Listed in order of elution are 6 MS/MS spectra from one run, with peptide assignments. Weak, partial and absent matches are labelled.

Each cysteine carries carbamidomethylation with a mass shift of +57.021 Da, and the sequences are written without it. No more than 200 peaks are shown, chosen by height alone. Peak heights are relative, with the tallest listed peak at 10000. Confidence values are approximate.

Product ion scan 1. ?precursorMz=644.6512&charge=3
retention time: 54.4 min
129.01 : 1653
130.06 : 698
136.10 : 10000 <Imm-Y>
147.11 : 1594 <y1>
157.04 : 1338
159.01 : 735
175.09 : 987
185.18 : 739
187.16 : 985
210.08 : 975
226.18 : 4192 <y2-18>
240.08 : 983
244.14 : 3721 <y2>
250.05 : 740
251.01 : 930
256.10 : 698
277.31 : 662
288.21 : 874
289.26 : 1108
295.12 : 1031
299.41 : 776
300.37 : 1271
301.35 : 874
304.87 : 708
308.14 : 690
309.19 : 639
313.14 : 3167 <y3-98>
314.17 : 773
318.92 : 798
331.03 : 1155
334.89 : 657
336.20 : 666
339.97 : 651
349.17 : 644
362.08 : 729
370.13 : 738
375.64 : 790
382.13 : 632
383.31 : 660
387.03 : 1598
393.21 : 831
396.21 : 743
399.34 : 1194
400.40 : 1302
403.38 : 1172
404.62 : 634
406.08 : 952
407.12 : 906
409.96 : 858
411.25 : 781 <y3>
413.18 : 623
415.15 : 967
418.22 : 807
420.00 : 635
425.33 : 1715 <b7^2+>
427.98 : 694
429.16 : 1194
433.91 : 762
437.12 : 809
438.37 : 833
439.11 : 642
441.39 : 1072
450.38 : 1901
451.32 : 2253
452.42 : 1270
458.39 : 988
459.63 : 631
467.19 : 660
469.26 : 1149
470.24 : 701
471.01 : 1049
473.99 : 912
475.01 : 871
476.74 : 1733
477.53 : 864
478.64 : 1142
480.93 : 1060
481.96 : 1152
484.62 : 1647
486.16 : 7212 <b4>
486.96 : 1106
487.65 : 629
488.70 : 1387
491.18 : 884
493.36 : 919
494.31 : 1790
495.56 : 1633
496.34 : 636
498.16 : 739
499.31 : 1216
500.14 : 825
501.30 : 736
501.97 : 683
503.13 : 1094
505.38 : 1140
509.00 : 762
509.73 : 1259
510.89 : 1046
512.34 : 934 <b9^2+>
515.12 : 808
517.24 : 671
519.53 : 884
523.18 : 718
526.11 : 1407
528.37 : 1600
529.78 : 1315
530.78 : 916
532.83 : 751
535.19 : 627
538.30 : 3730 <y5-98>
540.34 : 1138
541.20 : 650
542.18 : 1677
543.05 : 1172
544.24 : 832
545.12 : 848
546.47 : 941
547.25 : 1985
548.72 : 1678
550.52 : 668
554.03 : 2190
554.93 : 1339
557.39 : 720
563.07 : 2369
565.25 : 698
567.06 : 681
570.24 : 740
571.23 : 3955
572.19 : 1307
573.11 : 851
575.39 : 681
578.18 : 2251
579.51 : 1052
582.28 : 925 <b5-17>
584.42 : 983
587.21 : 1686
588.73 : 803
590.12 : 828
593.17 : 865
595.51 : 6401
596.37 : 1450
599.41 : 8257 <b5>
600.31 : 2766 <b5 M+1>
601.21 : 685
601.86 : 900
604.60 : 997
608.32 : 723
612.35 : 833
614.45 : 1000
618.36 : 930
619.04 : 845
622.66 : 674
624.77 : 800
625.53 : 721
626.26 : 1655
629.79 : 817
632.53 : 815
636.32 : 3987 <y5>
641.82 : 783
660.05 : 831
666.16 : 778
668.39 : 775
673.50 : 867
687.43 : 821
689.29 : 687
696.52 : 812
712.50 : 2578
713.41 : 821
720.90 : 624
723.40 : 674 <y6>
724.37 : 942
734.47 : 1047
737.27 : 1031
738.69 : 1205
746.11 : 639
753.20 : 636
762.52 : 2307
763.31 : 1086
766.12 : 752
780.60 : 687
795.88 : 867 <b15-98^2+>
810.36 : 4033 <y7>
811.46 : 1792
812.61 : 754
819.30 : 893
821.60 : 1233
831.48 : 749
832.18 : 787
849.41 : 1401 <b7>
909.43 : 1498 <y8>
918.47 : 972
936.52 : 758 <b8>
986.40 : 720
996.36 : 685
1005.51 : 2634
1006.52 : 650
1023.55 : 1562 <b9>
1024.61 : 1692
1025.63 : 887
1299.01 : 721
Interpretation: RNTNIYSSSVSSPKS(ph)PK [0.99]
Calculated mass: 1930.9150 Da
Explained intensity: 25%
Protein's organism: Saccharomyces cerevisiae

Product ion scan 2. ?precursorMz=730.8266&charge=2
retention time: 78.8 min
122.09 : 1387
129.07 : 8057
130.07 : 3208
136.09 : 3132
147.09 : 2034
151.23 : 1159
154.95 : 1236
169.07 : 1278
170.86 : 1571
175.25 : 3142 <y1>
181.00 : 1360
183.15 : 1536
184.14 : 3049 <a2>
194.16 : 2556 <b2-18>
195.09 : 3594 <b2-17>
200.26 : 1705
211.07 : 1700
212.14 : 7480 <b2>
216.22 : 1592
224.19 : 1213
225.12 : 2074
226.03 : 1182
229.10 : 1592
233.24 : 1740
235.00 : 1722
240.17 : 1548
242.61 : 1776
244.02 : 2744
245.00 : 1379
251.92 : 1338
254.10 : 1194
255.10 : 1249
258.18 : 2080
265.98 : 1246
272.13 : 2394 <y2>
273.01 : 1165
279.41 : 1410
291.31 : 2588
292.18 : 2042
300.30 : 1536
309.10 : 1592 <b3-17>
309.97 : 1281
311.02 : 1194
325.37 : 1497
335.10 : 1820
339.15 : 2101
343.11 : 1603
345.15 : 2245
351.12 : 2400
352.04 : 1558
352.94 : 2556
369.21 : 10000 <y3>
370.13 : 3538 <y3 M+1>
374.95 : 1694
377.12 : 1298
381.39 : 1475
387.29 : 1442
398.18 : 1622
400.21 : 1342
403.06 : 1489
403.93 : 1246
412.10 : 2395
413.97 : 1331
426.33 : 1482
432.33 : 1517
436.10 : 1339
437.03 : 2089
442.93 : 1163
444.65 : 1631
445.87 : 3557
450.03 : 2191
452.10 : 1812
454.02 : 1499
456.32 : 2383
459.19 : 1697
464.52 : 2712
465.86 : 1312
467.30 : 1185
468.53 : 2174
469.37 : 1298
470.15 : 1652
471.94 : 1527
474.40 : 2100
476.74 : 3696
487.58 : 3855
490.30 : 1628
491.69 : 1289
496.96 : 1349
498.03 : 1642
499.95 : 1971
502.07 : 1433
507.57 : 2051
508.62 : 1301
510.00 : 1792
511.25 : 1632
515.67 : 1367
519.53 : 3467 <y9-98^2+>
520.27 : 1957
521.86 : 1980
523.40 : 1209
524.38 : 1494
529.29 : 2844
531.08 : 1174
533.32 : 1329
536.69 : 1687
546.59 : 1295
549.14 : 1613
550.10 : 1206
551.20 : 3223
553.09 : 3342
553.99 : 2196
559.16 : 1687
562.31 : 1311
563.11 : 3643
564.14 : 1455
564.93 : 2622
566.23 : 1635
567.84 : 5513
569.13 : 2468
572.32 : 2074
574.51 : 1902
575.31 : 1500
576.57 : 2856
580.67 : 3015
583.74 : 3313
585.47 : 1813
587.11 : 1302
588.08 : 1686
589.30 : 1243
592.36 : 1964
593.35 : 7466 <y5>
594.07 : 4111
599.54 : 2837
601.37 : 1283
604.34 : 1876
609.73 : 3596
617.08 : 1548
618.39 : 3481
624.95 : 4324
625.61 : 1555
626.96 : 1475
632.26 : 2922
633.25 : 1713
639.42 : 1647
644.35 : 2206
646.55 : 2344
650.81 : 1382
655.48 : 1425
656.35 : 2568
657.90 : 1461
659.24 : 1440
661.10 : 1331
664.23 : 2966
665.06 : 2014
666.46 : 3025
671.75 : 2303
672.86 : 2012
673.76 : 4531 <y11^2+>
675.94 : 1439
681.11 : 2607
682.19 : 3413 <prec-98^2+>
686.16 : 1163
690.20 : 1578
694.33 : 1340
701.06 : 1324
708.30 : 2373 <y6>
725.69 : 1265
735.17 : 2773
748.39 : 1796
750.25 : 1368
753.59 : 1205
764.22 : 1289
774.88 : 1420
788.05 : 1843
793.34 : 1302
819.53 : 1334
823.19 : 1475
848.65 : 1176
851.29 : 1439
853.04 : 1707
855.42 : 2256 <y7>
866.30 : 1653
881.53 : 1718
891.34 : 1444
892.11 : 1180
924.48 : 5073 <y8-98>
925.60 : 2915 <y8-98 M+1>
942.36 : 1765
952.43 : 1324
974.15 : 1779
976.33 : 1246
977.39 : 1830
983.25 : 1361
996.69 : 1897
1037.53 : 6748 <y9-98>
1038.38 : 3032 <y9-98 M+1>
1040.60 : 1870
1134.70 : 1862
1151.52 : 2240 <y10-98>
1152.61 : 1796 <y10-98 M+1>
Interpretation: NPNLS(ph)FDSHPPR [0.99]
Calculated mass: 1459.6245 Da
Explained intensity: 20%
Protein's organism: Saccharomyces cerevisiae

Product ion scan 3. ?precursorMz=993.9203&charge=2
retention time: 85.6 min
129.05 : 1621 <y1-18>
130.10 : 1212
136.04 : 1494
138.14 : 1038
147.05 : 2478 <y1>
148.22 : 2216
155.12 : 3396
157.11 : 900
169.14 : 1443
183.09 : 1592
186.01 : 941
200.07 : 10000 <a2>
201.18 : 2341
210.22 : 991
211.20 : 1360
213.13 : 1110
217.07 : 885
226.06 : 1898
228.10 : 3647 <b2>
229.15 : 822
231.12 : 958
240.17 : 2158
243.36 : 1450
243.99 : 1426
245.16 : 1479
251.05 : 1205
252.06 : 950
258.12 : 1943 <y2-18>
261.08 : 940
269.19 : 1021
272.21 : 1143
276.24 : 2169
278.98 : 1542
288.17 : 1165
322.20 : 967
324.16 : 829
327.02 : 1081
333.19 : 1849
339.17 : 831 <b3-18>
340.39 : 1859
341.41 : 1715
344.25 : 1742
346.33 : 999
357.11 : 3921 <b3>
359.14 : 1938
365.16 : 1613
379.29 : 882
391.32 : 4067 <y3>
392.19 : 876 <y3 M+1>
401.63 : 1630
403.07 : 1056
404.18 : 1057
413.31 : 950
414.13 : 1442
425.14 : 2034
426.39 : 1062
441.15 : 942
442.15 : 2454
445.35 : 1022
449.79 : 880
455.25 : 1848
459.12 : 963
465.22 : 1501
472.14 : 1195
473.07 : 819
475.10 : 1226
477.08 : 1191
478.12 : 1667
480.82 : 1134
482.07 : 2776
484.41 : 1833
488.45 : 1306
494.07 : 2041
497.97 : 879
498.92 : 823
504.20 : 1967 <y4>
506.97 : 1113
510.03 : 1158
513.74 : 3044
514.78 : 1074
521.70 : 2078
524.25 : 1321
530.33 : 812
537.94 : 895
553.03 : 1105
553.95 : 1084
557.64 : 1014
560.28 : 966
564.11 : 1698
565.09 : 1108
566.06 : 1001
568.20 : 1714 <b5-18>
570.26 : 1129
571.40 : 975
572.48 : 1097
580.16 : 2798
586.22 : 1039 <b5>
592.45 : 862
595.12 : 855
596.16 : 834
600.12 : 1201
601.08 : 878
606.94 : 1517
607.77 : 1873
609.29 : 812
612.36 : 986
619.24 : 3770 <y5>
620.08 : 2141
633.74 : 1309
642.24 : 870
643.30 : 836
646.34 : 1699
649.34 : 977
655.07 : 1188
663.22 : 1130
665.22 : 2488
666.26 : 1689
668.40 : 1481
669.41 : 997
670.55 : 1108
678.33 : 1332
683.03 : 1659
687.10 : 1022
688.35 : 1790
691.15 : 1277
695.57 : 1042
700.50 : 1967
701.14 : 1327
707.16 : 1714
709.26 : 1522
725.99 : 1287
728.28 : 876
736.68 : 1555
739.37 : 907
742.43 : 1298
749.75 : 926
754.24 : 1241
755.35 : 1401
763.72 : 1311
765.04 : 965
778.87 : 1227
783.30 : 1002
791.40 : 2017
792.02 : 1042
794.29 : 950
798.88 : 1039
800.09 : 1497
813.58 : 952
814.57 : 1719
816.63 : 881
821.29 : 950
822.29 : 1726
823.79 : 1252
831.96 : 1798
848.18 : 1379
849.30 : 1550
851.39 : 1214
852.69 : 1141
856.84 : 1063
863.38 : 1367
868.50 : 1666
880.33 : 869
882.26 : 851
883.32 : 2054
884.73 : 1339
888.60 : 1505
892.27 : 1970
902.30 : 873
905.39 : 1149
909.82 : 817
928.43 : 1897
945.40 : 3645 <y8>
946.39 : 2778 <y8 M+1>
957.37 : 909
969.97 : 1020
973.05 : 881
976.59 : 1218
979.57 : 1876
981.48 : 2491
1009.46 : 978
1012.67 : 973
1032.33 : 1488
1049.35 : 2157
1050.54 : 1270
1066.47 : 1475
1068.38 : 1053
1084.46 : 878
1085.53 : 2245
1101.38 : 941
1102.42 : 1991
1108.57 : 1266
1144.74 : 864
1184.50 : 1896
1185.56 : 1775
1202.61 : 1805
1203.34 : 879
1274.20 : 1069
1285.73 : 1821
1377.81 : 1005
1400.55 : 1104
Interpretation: NLENDTT(ph)SSPTQDLDEK [0.35]; else NLENDTTS(ph)SPTQDLDEK [0.25]; else NLENDTTSS(ph)PTQDLDEK [0.20]; else NLENDT(ph)TSSPTQDLDEK [0.15]
Localization is not certain.
Protein's organism: Saccharomyces cerevisiae

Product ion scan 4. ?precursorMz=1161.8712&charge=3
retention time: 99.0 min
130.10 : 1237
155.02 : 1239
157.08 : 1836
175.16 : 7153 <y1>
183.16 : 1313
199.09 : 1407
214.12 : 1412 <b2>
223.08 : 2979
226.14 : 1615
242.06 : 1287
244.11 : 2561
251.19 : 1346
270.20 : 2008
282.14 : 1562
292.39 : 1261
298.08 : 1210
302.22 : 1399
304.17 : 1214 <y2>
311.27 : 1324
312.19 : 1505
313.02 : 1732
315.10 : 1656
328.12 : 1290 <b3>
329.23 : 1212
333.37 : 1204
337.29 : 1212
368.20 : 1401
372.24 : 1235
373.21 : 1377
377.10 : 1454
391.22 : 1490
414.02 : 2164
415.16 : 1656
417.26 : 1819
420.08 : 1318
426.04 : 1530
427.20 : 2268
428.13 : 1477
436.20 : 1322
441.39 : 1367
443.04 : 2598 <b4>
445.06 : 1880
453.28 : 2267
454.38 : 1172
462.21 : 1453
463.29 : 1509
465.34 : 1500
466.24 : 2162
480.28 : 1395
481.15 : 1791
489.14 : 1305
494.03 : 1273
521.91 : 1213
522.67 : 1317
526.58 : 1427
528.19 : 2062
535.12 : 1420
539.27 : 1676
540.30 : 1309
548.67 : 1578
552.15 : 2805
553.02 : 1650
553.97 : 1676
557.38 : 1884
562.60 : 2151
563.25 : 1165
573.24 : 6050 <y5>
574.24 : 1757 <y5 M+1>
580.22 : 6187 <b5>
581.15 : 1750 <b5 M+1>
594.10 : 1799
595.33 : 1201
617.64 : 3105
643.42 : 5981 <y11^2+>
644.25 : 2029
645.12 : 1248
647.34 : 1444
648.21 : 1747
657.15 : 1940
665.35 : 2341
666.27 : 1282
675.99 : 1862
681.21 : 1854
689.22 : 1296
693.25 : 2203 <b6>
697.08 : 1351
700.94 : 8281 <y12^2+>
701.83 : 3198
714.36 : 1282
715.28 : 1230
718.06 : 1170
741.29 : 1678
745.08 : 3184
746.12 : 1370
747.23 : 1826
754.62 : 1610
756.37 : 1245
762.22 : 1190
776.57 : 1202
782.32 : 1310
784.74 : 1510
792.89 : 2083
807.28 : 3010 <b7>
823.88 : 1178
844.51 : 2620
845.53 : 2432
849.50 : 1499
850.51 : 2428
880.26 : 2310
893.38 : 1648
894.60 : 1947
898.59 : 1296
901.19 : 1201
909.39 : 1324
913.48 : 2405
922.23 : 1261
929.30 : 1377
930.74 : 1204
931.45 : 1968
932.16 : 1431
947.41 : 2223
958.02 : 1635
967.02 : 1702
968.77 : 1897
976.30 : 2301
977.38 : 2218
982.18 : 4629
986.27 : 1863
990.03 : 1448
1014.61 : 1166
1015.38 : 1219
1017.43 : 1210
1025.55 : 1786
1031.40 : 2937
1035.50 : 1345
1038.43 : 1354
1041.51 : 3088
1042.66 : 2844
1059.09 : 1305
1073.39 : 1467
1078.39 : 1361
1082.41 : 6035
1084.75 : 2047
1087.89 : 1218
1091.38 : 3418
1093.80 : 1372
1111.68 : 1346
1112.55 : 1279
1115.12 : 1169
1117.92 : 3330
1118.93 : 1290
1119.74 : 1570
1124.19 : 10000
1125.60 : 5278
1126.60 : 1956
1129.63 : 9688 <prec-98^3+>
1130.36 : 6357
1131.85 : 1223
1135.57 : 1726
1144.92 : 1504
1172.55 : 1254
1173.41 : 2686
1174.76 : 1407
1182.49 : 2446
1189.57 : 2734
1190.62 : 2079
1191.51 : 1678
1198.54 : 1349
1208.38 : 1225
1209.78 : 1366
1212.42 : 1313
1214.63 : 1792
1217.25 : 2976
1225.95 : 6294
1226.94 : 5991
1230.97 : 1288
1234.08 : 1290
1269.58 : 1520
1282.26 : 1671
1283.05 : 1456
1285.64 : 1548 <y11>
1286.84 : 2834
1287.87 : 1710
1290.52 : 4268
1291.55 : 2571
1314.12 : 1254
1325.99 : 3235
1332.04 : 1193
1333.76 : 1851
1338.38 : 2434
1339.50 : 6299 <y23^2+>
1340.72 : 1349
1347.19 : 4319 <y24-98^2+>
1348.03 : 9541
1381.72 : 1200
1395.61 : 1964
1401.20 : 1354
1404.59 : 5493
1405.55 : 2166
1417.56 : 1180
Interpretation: VNNDHINESTVSSQYLS(ph)DDNELSLRPATER [0.60]; else VNNDHINES(ph)TVSSQYLSDDNELSLRPATER [0.10]; else VNNDHINESTVS(ph)SQYLSDDNELSLRPATER [0.10]; else VNNDHINESTVSS(ph)QYLSDDNELSLRPATER [0.10]
Localization is not certain.

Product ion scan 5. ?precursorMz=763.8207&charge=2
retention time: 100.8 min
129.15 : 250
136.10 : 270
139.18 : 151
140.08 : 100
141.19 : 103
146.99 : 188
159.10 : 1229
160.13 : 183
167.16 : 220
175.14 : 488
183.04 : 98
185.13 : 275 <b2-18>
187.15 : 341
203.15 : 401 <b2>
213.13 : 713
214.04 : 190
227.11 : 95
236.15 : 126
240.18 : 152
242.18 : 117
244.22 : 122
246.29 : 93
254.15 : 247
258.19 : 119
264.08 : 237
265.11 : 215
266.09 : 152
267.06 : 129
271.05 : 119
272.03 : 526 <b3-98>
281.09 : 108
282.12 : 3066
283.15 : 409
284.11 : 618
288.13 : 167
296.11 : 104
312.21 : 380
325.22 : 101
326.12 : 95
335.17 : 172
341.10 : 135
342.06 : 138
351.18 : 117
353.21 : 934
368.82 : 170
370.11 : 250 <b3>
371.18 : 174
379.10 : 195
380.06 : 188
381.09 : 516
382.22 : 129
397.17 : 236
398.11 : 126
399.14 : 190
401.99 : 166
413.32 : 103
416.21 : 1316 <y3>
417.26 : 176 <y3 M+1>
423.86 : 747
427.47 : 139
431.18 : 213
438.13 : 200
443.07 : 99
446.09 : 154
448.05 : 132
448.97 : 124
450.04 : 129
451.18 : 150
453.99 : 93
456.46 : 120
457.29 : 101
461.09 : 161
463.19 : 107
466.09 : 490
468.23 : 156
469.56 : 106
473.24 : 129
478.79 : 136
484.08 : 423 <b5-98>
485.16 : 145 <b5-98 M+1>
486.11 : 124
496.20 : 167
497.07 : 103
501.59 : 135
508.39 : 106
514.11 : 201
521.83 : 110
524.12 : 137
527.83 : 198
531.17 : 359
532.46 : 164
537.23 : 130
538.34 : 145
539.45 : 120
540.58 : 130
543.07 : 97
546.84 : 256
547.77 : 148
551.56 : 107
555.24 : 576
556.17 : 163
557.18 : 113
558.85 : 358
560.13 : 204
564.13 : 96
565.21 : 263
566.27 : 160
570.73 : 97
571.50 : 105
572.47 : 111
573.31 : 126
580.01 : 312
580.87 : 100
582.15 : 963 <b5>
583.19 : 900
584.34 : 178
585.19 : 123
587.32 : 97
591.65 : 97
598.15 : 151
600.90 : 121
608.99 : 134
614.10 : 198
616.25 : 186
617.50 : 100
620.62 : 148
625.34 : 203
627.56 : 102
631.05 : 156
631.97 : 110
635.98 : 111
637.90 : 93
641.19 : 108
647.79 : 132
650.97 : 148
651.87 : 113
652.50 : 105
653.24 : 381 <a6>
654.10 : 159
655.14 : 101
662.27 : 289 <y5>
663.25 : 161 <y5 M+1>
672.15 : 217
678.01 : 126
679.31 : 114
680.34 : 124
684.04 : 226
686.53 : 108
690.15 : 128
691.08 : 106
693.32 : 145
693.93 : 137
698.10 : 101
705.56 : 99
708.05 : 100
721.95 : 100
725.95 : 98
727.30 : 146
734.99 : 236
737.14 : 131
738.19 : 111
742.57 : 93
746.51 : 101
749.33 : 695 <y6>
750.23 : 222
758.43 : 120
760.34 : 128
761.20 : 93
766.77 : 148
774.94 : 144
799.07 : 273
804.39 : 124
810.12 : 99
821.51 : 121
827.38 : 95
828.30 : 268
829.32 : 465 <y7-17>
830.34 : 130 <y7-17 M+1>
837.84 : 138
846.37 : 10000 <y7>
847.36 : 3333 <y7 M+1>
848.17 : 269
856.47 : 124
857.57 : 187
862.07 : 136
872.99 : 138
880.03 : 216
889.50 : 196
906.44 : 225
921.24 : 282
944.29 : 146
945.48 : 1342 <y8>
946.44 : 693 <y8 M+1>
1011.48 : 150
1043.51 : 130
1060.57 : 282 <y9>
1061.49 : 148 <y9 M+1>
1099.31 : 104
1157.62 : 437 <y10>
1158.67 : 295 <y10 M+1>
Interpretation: SDS(ph)PDVPSMDQIR [0.60]; else S(ph)DSPDVPSMDQIR [0.40]
Localization is not certain.
Protein's organism: Saccharomyces cerevisiae

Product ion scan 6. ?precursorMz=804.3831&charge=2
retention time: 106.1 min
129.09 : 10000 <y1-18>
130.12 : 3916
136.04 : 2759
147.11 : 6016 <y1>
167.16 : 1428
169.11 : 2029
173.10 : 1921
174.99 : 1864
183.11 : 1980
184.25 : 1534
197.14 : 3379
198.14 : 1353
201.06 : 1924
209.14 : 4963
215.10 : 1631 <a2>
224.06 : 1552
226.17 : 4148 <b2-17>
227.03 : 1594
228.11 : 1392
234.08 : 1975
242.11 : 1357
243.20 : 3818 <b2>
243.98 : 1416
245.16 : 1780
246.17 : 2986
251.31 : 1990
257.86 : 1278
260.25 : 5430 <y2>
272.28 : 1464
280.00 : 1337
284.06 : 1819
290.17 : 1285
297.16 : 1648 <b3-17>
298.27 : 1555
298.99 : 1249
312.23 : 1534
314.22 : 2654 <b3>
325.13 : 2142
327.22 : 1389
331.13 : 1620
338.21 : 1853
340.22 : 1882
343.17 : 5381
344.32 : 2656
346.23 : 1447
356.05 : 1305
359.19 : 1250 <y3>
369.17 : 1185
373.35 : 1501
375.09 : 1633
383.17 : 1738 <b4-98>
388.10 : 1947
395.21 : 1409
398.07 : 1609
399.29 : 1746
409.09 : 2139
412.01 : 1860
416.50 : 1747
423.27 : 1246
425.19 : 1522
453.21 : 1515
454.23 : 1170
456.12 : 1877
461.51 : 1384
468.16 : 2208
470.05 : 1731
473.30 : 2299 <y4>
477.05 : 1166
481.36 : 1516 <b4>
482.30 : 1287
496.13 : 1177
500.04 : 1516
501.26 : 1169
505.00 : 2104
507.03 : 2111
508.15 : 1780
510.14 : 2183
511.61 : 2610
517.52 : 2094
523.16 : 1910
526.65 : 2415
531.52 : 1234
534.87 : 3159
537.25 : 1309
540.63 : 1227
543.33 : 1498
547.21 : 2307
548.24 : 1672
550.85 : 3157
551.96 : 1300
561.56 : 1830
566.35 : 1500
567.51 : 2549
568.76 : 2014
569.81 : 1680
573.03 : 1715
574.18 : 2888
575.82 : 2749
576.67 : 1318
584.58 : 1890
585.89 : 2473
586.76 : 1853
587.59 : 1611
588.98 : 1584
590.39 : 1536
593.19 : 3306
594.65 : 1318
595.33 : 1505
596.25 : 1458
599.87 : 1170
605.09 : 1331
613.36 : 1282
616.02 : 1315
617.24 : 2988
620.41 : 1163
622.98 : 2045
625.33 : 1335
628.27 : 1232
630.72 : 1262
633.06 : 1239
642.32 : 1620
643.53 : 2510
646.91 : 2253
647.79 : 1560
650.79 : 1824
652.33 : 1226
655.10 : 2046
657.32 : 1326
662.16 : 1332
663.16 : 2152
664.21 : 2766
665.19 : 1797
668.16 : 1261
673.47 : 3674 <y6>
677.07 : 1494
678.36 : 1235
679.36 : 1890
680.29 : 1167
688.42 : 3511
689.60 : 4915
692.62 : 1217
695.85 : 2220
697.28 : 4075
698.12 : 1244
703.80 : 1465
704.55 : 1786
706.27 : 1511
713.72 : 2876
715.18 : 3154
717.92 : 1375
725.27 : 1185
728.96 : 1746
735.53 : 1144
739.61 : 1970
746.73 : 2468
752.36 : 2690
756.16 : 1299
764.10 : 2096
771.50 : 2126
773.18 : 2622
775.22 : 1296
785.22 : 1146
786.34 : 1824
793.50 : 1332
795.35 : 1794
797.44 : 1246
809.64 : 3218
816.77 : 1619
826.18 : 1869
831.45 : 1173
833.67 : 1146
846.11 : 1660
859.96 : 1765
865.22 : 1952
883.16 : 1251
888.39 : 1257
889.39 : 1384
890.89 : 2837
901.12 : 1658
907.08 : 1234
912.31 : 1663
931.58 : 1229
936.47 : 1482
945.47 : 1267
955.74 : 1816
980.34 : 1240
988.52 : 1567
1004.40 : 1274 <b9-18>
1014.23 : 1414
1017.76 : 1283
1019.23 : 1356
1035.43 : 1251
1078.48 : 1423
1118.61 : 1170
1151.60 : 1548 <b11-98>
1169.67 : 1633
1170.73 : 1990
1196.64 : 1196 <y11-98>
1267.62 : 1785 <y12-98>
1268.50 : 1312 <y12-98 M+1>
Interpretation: NKAS(ph)SSS(ph)LSLNVLK [0.30]; else NKAS(ph)SS(ph)SLSLNVLK [0.25]; else NKAS(ph)S(ph)SSLSLNVLK [0.15]; else NKASS(ph)S(ph)SLSLNVLK [0.10]
Localization is not certain.

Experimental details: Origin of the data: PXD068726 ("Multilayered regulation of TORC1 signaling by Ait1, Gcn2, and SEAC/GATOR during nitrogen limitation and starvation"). The sample comes from Saccharomyces cerevisiae. Proteins were subjected to digestion with trypsin. What were the spectra measured on? Orbitrap Fusion Lumos. Fragment m/z values are accurate only to about 0.5.